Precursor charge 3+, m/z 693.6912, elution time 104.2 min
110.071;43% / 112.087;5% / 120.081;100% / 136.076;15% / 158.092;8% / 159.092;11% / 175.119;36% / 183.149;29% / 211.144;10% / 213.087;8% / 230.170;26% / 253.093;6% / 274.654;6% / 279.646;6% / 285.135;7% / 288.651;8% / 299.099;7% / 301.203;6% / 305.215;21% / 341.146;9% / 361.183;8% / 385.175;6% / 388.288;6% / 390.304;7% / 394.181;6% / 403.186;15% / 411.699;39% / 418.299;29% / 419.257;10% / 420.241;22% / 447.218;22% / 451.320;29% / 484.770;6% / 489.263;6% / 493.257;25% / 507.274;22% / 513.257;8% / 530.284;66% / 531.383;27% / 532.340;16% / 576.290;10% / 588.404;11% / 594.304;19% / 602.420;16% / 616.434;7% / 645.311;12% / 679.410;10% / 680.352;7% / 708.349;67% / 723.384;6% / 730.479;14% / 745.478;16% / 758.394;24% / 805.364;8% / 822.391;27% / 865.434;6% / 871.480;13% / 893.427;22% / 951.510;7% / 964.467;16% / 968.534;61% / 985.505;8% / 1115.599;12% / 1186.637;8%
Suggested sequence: (+304.21)-DSSNNAAFPILDHFAR
Posterior probability: 0.99
Modifications: a TMTpro tag on the N-terminus; Chemical formula: C86[13C]7H140N24[15N]2O28; Theoretical neutral mass: 2078.0506 Da; Bonds covered: 13 of 15; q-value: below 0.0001; Source protein: Serine/threonine-protein kinase LMTK2 (LMTK2, Q8IWU2); Position in protein: 437-452; Taxon: Homo sapiens; Residues the ladder does not order: H13-A15
Explained peaks: 110.071: H immonium | 112.087: R-NH3 immonium | 120.081: F immonium | 158.092: y1-NH3 | 175.119: y1 | 183.149: int. PI-CO | 211.144: int. PI | 253.093: int. DH | 285.135: int. HF | 305.215: intact tag | 420.241: b1 | 484.770: y8++ | 489.263: b2-H2O | 507.274: b2 | 513.257: y4-NH3 | 530.284: y4 | 576.290: b3-H2O | 594.304: b3 | 645.311: y5 | 680.352: a4 | 708.349: b4 | 723.384: int. PILDHF | 758.394: y6 | 805.364: b5-NH3 | 822.391: b5 | 865.434: a6 | 871.480: y7 | 893.427: b6 | 951.510: y8-NH3 | 964.467: b7 | 968.534: y8 | 1115.599: y9 | 1186.637: y10

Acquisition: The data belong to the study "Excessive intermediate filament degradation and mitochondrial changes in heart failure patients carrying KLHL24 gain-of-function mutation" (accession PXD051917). Sampled organism(s): Homo sapiens. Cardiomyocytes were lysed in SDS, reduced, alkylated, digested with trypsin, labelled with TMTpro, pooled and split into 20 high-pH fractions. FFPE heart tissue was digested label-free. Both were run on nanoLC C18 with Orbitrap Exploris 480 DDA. Cleavage enzyme: trypsin. The instrument in this experiment was Orbitrap Exploris 480; ions were fragmented by HCD.